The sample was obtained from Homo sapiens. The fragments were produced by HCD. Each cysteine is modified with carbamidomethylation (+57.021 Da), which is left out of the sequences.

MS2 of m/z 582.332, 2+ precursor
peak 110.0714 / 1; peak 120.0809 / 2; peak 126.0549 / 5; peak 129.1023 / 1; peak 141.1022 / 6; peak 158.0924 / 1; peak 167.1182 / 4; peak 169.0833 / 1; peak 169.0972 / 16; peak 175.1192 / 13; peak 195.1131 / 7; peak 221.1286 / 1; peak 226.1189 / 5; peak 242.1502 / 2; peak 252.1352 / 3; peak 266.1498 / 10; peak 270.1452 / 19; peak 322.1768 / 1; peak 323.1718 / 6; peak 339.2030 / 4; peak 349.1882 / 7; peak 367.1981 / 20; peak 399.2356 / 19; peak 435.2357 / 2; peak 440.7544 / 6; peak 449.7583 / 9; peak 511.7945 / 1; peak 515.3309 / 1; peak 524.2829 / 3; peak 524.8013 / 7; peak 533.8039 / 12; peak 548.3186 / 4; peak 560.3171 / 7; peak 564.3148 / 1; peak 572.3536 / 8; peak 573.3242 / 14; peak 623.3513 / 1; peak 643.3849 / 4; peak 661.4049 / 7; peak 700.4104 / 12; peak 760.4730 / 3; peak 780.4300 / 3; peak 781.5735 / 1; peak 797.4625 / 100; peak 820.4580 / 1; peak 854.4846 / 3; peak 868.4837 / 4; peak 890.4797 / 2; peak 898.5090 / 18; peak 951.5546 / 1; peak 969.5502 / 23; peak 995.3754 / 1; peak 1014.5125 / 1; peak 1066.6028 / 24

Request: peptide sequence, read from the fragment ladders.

The neutral mass calculated from the precursor m/z 582.332 and charge 2+ is 1162.649 Da.

Starting from water plus a proton (19.018), the y series reads from the C-terminus:
y1 175.1192: +156.1014 = R
y 515.3309: +340.2117 = residues left unassigned
y 572.3536: +57.0227 = G
y 643.3849: +71.0313 = A
y 700.4104: +57.0255 = G
y 797.4625: +97.0521 = P
y 898.5090: +101.0465 = T
y 969.5502: +71.0412 = A
y 1066.6028: +97.0526 = P
From the last y ion to the whole peptide (MH+): 97.05 = P

Reading the b ions from the N-terminus, with a proton (1.007) as the start:
b2 195.1131: +194.1058 = perhaps P + P
b3 266.1498: +71.0367 = A
b4 367.1981: +101.0483 = T
b 890.4797: +523.2816 = residues left unassigned
From the last b ion up to MH+ less water: 255.17 = a mass that would fit R + V

Across the two ladders, b 890.4797 to the complement of y 515.3309: 241.15 = a mass that would fit L/I + Q
Across the two ladders, b 890.4797 to the complement of y 175.1192: 99.07 = V

Combined: PPATPGAG(241.15 Da)VR. These steps give only the mass of each gap.

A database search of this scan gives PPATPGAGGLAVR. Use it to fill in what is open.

241.15 = GLA (calculated 241.143)
Calculated mass 1162.646 Da; observed 1162.649 Da.

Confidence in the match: 99%
Ions assigned: internal PA-CO (141.1022) | y1-NH3 (158.0924) | a2 (167.1182) | internal PA (169.0972) | y1 (175.1192) | b2 (195.1131) | internal PGA (226.1189) | internal GLA (242.1502) | internal PAT-H2O (252.1352) | b3 (266.1498) | internal PAT (270.1452) | a4 (339.2030) | b4-H2O (349.1882) | b4 (367.1981) | y9²⁺ (399.2356) | y10-H2O²⁺ (440.7544) | y10²⁺ (449.7583) | y5 (515.3309) | y12-H2O²⁺ (524.8013) | y12²⁺ (533.8039) | y6 (572.3536) | precursor-H2O²⁺ (573.3242) | y7 (643.3849) | y8 (700.4104) | y9-NH3 (780.4300) | y9 (797.4625) | b11 (890.4797) | y10 (898.5090) | y11 (969.5502) | y12 (1066.6028)